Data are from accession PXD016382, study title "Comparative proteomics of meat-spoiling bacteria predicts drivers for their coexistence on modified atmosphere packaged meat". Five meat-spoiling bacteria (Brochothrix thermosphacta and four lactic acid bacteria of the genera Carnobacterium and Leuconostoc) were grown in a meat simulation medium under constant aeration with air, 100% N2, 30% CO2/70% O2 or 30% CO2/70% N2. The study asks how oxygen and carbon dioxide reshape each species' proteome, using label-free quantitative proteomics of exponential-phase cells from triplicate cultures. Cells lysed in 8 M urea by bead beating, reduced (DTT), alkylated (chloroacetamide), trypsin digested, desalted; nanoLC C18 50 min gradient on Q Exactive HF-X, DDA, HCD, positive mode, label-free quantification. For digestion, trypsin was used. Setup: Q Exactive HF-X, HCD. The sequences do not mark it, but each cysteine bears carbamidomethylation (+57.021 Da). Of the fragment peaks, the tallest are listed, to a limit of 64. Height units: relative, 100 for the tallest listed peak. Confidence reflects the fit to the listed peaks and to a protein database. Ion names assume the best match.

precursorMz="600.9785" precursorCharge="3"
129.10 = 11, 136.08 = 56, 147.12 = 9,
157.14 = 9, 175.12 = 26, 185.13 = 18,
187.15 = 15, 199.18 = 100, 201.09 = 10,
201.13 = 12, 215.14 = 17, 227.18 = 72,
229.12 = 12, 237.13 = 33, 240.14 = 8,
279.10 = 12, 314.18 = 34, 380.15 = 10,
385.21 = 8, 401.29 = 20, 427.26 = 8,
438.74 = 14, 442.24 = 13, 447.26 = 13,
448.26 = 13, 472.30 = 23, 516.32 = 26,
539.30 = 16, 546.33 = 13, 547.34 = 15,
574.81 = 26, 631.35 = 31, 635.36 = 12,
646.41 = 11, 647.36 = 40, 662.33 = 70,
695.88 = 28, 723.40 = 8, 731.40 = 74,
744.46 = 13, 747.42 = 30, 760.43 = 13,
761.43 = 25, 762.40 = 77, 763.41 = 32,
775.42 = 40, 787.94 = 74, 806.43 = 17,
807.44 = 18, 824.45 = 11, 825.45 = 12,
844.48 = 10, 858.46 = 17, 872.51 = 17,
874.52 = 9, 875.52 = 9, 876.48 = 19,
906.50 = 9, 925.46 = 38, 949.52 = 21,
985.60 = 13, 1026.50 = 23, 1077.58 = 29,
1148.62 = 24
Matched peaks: 175.12 -> y1 | 401.29 -> y3 | 516.32 -> y4 | 647.36 -> y5 | 762.40 -> y6 | 925.46 -> y7 | 1026.50 -> y8 | 442.24 -> b4 | 662.33 -> b6 | 775.42 -> b7 | 876.48 -> b8 | 438.74 -> b8++ | 858.46 -> b8-H2O | 747.42 -> a7 | 380.15 -> int(TYD) | 136.08 -> Imm-Y
Likeliest peptide: IRGDYGITYDMDILR (0.99)
Backbone bonds with an ion: 9 of 14; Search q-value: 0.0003; Source protein: DUF1846 domain-containing protein (RAK27_14905, A0AAW9JT05); Position in protein: 82-96; Taxon: Carnobacterium maltaromaticum; Neutral mass: 1799.914 Da; Order taken from the database: I1-D4, Y5-G6
Further peaks fit a co-eluting peptide: ILIAEIAGAGEKYPLSR, charge 3, m/z 601.02; its peaks: 227.18 -> b2 | 472.30 -> y4 | 635.36 -> y5 | 949.52 -> y8 | 1077.58 -> y10 | 1148.62 -> y11